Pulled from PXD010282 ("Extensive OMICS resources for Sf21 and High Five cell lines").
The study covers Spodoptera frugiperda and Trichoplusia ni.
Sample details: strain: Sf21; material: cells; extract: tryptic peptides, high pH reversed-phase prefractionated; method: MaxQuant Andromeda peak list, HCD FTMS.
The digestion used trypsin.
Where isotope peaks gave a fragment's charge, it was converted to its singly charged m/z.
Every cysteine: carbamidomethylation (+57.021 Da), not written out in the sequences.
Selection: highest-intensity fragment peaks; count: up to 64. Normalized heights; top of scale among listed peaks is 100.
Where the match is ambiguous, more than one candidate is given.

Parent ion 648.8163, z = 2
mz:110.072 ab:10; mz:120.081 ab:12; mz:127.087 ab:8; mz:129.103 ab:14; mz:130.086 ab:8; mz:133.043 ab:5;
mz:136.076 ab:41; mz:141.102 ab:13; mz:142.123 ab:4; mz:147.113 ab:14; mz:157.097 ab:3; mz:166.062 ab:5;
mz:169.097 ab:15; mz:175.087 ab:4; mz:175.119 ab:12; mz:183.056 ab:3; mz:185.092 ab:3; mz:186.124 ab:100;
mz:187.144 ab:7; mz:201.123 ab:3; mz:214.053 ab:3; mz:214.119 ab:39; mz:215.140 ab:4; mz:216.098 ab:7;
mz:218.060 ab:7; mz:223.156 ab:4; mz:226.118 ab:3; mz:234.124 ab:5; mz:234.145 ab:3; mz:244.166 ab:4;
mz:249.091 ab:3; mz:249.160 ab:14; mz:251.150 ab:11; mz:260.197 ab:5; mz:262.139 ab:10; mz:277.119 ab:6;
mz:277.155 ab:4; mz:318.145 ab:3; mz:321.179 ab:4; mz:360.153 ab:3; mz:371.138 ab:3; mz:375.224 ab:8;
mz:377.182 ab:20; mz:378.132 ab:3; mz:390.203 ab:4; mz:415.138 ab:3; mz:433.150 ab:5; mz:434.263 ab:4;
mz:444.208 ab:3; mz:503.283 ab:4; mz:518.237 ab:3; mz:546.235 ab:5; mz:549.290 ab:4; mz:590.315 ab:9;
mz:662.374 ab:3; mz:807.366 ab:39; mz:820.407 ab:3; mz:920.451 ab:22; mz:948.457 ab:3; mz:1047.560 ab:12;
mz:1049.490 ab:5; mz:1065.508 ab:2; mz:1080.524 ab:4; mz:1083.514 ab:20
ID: NVYIGCSQIDK
Probability: 0.99
Modified residues: only the fixed ones
Formula: C55H89N15O19S
Calculated mass: 1295.6180 Da
Precursor error: +0.0 ppm
Bond coverage: 8 of 10
Order not fixed by the main ion series: N1-V2, G5-C6
Peaks accounted for:
mz:110.072 ab:10 "?"; mz:120.081 ab:12 "?"; mz:127.087 ab:8 "?"; mz:129.103 ab:14 "y1-H2O"; mz:130.086 ab:8 "y1-NH3"; mz:133.043 ab:5 "C(cam) immonium";
mz:136.076 ab:41 "Y immonium"; mz:141.102 ab:13 "?"; mz:142.123 ab:4 "?"; mz:147.113 ab:14 "y1"; mz:157.097 ab:3 "?"; mz:166.062 ab:5 "?";
mz:169.097 ab:15 "?"; mz:175.087 ab:4 "?"; mz:175.119 ab:12 "?"; mz:183.056 ab:3 "?"; mz:185.092 ab:3 "?"; mz:186.124 ab:100 "a2";
mz:187.144 ab:7 "?"; mz:201.123 ab:3 "?"; mz:214.053 ab:3 "?"; mz:214.119 ab:39 "b2"; mz:215.140 ab:4 "?"; mz:216.098 ab:7 "int SQ";
mz:218.060 ab:7 "int GC"; mz:223.156 ab:4 "?"; mz:226.118 ab:3 "?"; mz:234.124 ab:5 "?"; mz:234.145 ab:3 "?"; mz:244.166 ab:4 "?";
mz:249.091 ab:3 "?"; mz:249.160 ab:14 "int YI-CO"; mz:251.150 ab:11 "?"; mz:260.197 ab:5 "?"; mz:262.139 ab:10 "y2"; mz:277.119 ab:6 "?";
mz:277.155 ab:4 "int YI"; mz:318.145 ab:3 "?"; mz:321.179 ab:4 "?"; mz:360.153 ab:3 "b3-NH3"; mz:371.138 ab:3 "?"; mz:375.224 ab:8 "y3";
mz:377.182 ab:20 "b3"; mz:378.132 ab:3 "?"; mz:390.203 ab:4 "?"; mz:415.138 ab:3 "?"; mz:433.150 ab:5 "int GCSQ"; mz:434.263 ab:4 "?";
mz:444.208 ab:3 "int SQID"; mz:503.283 ab:4 "y4"; mz:518.237 ab:3 "?"; mz:546.235 ab:5 "?"; mz:549.290 ab:4 "?"; mz:590.315 ab:9 "y5";
mz:662.374 ab:3 "?"; mz:807.366 ab:39 "y7"; mz:820.407 ab:3 "?"; mz:920.451 ab:22 "y8"; mz:948.457 ab:3 "?"; mz:1047.560 ab:12 "?";
mz:1049.490 ab:5 "?"; mz:1065.508 ab:2 "y9-H2O"; mz:1080.524 ab:4 "?"; mz:1083.514 ab:20 "y9"